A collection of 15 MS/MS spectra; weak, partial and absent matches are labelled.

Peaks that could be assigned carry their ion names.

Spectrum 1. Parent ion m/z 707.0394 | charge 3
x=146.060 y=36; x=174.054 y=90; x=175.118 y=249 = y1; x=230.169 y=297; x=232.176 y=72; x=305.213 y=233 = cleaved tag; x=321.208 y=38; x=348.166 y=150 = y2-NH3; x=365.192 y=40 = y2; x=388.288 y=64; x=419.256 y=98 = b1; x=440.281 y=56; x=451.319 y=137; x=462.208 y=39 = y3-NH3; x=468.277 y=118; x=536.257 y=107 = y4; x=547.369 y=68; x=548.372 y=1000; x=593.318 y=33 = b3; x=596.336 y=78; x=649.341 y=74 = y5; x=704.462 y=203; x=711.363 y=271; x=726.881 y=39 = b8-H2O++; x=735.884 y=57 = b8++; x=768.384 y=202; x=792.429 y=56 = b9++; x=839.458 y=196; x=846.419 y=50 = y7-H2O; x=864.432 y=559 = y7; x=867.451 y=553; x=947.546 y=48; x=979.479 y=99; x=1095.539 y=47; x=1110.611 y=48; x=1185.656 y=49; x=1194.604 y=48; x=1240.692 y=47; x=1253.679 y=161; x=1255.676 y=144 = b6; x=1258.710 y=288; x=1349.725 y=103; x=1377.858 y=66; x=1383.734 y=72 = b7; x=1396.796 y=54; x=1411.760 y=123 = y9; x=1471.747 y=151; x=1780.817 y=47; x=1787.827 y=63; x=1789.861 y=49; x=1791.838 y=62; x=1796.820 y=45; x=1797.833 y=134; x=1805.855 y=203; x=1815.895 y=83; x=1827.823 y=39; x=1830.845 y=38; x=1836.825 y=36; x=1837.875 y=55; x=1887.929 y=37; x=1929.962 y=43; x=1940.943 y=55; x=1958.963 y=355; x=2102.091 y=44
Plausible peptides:
* (tmtpro)-NSSDK(tmtpro)DQSLGNW(kyn)R [90%]
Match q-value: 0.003
Protein's organism: Mus musculus
Observed mass: 2118.096 Da

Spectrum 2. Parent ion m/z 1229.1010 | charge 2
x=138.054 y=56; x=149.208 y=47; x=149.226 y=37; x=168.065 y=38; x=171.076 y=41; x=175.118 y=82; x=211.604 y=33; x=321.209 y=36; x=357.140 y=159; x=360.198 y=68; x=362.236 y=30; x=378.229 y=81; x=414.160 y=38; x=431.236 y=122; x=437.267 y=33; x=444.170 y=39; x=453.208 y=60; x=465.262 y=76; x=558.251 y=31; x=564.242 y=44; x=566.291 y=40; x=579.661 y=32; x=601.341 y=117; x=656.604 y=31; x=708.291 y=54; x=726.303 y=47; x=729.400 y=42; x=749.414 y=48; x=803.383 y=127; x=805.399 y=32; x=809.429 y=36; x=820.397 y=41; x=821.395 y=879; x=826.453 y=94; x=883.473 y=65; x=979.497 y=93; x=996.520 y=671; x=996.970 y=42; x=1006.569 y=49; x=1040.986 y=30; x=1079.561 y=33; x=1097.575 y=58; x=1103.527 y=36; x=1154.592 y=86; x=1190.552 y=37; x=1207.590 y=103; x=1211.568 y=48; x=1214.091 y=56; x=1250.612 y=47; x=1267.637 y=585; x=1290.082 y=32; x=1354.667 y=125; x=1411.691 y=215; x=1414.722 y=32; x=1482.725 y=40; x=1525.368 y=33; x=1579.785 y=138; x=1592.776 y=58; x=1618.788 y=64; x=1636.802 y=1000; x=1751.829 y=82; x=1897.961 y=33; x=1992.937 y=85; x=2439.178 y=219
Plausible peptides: unknown
Observed mass: 2456.187 Da

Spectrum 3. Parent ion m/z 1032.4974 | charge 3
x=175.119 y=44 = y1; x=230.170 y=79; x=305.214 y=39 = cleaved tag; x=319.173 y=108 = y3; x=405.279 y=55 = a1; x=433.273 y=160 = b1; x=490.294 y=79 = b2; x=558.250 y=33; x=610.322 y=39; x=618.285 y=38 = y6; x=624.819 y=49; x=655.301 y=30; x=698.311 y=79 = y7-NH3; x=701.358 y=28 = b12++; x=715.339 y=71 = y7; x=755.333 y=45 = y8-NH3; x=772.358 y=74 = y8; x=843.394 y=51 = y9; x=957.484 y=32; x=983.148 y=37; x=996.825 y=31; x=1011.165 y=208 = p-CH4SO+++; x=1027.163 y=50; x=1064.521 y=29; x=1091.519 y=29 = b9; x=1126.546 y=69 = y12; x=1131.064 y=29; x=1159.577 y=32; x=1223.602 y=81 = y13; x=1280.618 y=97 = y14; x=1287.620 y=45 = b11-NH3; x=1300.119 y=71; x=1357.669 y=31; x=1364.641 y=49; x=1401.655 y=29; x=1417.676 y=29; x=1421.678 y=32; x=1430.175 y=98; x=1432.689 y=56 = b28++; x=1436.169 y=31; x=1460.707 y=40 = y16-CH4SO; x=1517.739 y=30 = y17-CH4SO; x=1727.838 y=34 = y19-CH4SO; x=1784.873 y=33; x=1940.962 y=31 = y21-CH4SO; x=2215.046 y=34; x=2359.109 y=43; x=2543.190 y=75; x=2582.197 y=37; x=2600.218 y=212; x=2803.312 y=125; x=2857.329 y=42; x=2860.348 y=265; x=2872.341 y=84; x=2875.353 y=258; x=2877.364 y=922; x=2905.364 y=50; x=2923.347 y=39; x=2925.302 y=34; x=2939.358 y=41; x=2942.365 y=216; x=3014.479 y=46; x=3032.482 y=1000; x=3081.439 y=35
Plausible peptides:
* (tmtpro)-QGPSGSSGERGPP(ox)GPM(ox)GPP(ox)GLAGPP(ox)GESGR [25%]
* (tmtpro)-QGPSGSSGERGPP(ox)GP(ox)MGPP(ox)GLAGPP(ox)GESGR [10%]
Localization is not certain.
Observed mass: 3094.470 Da

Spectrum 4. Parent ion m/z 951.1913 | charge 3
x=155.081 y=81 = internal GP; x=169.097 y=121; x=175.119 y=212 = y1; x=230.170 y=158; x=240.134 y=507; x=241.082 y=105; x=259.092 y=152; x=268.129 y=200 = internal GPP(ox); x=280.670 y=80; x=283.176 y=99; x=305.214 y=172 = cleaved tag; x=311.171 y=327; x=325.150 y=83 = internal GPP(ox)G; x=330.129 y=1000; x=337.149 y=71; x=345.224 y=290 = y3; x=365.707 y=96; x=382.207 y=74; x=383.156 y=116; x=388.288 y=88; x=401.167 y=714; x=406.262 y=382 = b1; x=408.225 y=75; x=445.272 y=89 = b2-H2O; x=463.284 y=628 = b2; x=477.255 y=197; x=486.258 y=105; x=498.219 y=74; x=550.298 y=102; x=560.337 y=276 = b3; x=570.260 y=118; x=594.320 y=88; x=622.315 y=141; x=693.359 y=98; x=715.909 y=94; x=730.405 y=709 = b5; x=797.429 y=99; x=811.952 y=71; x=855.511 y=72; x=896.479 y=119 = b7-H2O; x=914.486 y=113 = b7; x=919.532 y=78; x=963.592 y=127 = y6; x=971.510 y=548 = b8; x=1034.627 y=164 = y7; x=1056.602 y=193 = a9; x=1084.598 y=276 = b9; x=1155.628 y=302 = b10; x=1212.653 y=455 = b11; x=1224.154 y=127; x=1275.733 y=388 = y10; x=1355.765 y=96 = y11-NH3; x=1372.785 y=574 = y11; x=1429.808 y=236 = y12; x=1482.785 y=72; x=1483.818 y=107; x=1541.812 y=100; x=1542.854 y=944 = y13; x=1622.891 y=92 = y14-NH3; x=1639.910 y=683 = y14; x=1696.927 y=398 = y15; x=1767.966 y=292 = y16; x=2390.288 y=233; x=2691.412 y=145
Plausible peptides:
* (tmtpro)-TGPP(ox)GPSGIAGPP(ox)GPP(ox)GAAGK(tmtpro)EGIR [70%]
Observed mass: 2850.552 Da

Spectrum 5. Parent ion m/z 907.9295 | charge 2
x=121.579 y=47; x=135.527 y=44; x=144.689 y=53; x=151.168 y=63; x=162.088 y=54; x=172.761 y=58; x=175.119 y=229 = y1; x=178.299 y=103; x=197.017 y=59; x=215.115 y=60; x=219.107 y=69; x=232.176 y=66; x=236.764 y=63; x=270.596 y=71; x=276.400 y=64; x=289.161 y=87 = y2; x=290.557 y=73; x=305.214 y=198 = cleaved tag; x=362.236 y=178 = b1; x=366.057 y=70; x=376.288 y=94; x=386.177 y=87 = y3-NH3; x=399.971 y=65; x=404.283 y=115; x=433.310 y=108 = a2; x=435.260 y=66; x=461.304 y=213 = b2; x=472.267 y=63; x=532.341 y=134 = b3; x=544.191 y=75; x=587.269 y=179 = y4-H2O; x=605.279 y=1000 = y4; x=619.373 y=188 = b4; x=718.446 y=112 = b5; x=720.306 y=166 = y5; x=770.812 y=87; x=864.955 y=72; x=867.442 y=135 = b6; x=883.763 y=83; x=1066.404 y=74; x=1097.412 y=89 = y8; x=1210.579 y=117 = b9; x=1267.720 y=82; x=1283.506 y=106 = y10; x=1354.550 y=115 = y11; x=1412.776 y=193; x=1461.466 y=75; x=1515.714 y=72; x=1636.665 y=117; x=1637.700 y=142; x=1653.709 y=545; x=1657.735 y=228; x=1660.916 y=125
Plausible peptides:
* [+304.2071]-GVASVC[+45.9877]VEDW[+15.9949]NNR [40%]
Observed mass: 1813.844 Da

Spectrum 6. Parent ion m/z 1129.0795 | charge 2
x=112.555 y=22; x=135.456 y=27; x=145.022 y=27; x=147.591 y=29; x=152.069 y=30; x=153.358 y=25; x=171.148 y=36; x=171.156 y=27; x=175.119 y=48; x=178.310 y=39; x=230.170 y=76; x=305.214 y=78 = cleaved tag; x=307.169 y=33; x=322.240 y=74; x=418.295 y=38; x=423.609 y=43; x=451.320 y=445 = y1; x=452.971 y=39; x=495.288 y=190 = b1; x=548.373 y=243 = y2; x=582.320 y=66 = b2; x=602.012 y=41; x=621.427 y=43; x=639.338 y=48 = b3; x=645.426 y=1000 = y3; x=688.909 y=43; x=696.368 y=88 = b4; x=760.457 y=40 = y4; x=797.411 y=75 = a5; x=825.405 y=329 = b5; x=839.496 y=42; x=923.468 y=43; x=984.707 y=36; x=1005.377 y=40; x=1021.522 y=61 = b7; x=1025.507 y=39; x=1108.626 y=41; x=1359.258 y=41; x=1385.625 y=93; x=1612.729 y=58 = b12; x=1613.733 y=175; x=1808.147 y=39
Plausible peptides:
* [+304.2071]-W[+3.9949]SGGEPVC[+45.9877]VDIDPPK[+304.2071] [40%]
Observed mass: 2256.144 Da

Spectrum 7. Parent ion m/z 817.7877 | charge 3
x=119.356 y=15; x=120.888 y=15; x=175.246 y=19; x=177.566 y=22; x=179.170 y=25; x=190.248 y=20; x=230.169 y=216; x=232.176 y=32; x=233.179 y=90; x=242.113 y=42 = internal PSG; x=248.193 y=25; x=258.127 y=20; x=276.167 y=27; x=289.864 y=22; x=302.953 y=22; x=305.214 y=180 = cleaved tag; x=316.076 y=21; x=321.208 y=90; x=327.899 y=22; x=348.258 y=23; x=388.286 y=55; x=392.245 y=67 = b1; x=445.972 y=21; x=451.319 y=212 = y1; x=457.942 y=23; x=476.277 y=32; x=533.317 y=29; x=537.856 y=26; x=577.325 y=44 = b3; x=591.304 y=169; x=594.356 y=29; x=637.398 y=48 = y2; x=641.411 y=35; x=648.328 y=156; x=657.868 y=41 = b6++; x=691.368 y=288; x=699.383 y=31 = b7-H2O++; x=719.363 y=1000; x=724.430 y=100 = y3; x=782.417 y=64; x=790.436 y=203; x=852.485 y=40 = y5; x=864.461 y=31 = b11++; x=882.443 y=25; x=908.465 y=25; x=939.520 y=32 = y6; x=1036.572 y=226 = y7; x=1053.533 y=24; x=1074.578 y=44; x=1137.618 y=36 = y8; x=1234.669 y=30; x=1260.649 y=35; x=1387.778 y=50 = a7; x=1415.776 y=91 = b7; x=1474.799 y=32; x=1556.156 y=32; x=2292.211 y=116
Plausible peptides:
* (tmtpro)-SANK(tmtpro)W(diox)STPSGASWK(tmtpro) [90%]
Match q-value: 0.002
Protein's organism: Mus musculus
Observed mass: 2450.341 Da

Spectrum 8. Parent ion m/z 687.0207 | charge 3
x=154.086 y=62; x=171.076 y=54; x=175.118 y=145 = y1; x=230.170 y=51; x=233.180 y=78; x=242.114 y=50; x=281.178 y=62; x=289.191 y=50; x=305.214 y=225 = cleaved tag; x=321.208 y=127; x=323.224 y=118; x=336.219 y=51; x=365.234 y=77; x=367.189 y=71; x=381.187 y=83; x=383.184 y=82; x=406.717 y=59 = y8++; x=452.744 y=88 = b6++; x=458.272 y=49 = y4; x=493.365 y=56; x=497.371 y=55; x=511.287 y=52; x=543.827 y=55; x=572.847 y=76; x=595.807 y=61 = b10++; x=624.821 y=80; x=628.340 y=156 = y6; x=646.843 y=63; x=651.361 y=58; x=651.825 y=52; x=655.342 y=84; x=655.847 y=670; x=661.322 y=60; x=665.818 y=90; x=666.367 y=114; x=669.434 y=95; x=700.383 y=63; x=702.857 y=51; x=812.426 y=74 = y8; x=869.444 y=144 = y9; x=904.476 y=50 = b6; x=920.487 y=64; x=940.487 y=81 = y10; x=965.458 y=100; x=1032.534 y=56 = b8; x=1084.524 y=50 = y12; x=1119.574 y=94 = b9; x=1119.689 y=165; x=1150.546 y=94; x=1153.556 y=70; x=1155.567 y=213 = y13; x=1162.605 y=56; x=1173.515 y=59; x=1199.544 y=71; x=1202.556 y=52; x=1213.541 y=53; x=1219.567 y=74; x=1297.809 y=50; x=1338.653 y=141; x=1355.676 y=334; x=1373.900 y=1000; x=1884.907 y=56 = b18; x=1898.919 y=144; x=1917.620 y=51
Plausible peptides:
* (tmtpro)-RGSP(ox)GEAGSAGP(ox)AGP(ox)P(ox)GLR [70%]
Observed mass: 2058.040 Da

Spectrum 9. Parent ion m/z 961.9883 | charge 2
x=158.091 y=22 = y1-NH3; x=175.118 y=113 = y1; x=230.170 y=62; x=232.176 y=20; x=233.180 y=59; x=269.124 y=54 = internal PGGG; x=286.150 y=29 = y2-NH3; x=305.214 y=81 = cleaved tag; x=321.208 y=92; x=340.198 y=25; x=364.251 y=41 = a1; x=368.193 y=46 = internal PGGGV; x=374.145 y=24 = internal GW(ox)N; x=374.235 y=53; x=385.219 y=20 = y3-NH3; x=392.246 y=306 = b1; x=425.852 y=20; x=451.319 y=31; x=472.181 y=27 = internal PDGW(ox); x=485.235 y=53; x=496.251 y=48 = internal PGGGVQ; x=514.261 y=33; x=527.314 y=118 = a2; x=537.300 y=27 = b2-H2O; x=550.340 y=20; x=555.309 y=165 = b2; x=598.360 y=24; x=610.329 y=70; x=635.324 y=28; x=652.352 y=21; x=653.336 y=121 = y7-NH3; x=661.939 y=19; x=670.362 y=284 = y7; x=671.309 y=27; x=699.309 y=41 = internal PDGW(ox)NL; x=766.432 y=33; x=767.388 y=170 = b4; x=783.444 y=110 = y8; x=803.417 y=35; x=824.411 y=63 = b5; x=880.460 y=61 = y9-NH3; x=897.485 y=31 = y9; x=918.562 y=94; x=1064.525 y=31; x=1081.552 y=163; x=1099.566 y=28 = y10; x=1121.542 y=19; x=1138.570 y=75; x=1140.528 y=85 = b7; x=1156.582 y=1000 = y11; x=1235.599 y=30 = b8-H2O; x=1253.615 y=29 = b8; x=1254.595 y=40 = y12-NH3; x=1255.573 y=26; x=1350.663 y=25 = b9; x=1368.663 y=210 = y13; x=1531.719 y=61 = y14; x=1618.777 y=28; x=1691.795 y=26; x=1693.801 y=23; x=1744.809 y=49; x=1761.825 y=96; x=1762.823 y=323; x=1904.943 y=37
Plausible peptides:
* (tmtpro)-SYPDGW(ox)NLPGGGVQR [90%]
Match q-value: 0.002
Protein's organism: Mus musculus
Observed mass: 1921.962 Da

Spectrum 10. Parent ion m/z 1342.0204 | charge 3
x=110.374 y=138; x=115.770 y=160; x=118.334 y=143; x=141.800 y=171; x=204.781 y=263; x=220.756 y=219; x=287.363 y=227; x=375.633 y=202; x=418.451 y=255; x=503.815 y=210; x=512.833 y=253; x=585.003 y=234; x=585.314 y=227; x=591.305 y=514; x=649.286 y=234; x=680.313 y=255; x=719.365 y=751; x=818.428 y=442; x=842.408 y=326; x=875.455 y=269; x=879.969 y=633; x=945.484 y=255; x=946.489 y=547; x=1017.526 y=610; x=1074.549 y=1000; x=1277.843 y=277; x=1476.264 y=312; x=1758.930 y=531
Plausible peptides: no peptide assigned
Observed mass: 4023.039 Da

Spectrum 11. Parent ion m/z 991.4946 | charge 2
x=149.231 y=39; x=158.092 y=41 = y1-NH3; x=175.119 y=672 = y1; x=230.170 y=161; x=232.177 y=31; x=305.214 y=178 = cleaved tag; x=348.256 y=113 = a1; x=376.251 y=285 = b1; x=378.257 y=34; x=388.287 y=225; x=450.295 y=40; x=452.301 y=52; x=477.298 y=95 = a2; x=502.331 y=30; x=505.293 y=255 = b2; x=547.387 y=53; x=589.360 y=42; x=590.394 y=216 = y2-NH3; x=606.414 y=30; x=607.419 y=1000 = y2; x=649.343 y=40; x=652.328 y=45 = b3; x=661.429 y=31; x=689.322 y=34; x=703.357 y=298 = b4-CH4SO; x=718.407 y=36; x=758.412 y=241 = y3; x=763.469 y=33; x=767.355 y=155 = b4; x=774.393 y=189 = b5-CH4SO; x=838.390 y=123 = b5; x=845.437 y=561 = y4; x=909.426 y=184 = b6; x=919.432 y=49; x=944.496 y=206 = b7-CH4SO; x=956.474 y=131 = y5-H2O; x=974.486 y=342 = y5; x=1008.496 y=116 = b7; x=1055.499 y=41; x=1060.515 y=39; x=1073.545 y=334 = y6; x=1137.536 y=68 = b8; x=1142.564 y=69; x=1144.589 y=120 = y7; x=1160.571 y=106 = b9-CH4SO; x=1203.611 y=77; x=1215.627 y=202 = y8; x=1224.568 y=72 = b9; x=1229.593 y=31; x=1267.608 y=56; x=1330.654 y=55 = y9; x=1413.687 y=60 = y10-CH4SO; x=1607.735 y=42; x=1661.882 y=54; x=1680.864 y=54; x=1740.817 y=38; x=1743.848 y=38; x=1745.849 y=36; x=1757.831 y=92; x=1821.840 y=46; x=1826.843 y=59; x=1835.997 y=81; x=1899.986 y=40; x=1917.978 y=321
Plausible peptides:
* [+304.2071]-AEM[+15.9949]DAAVESC[+47.9847]K[+304.2071]R [40%]
Observed mass: 1980.975 Da

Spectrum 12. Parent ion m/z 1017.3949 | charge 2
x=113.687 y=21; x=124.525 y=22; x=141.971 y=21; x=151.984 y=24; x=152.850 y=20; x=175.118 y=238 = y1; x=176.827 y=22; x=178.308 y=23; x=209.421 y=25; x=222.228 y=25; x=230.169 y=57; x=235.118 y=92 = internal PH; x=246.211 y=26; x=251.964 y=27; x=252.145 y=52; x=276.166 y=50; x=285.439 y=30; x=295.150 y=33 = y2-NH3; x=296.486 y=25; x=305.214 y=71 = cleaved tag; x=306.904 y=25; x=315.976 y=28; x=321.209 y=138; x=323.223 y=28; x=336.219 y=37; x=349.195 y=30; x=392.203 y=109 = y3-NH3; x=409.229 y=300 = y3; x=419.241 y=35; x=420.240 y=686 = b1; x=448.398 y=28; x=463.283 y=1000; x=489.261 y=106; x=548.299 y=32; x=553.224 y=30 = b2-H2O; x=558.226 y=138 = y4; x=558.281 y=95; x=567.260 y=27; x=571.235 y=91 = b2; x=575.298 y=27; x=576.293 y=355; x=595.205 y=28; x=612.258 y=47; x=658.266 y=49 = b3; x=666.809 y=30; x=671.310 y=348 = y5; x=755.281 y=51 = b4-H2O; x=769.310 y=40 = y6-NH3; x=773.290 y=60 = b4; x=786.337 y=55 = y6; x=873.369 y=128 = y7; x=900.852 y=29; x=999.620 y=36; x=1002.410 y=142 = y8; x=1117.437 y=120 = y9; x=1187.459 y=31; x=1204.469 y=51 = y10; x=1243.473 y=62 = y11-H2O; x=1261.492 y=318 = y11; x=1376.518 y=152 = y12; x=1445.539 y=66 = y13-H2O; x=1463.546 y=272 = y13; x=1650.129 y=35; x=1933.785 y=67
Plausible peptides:
* [+304.2071]-DC[+47.9847]SDGSDESDLC[+45.9877]PHR [40%]
Observed mass: 2032.775 Da

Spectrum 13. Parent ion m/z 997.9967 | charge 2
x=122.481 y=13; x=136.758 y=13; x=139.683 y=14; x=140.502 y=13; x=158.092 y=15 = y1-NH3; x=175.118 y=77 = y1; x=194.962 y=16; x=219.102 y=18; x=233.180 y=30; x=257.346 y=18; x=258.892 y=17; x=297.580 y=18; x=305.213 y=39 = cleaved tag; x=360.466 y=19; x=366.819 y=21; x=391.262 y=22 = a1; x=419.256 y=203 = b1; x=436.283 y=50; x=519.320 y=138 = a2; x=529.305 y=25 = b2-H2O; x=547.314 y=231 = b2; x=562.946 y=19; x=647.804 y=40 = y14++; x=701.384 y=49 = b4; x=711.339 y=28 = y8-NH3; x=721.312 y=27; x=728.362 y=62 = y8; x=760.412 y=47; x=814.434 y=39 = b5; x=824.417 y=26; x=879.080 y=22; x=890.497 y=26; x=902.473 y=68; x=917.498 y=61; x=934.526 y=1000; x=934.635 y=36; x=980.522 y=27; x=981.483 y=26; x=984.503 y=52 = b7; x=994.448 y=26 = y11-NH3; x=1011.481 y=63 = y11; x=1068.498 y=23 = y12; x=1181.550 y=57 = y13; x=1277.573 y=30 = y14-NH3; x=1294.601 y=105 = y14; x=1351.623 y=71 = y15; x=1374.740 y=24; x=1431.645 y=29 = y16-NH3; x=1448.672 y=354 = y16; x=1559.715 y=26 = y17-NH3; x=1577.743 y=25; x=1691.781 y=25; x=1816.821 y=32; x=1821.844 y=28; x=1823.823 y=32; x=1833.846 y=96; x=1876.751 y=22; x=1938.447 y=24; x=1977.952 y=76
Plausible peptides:
* (tmtpro)-NQPGP(ox)P(ox)GP(ox)P(ox)GPP(ox)GSAGAR [70%]
Observed mass: 1993.979 Da

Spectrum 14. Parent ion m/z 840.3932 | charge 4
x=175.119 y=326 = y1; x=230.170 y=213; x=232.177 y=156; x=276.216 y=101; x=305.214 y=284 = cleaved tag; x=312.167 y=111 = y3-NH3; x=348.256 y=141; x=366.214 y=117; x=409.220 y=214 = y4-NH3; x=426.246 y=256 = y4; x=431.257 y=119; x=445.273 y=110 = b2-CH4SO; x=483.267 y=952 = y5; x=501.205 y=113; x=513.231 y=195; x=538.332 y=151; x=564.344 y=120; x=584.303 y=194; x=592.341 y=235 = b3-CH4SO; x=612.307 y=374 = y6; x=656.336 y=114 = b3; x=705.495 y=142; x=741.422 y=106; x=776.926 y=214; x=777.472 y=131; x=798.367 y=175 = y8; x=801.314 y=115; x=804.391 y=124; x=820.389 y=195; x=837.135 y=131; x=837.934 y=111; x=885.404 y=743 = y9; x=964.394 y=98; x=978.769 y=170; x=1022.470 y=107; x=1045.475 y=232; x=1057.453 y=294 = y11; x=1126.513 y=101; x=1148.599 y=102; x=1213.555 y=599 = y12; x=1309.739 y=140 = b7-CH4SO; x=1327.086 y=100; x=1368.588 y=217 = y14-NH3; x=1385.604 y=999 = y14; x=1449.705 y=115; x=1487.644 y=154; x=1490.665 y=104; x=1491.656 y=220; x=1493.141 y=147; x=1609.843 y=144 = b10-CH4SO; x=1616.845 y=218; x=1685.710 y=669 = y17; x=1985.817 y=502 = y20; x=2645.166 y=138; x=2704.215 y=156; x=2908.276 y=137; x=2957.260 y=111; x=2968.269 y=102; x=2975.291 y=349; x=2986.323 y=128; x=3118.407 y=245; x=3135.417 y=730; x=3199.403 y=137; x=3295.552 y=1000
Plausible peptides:
* (tmtpro)-M(ox)GFP(ox)GK(tmtpro)DGQDGQDGDRGDSGEEGPPGR [35%]
Observed mass: 3357.544 Da

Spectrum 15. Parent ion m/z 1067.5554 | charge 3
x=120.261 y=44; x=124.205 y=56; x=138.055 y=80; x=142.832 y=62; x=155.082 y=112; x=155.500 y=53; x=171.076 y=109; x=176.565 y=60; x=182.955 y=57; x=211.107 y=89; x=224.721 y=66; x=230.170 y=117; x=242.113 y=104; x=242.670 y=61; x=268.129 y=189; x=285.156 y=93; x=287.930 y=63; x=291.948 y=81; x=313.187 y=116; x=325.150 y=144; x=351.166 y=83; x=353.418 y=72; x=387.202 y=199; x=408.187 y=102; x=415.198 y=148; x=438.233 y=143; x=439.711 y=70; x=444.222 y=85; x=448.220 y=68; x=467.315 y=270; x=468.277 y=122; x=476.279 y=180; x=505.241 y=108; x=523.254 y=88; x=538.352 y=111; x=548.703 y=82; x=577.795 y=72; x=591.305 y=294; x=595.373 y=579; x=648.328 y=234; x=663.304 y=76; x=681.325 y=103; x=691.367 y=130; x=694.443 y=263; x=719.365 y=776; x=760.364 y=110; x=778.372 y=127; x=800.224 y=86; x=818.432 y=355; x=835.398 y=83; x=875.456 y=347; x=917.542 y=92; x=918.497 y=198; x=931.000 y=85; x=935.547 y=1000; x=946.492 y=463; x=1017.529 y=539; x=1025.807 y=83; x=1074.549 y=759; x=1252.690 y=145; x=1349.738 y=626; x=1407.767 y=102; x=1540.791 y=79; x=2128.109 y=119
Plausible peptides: not identified
Observed mass: 3199.644 Da

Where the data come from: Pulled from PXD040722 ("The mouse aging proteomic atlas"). Sample from Mus musculus. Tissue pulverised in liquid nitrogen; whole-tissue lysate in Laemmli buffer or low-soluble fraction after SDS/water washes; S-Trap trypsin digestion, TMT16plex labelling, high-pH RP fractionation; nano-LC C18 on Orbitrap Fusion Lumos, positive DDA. Proteins were digested with trypsin. The measurements were made on Orbitrap Fusion Lumos.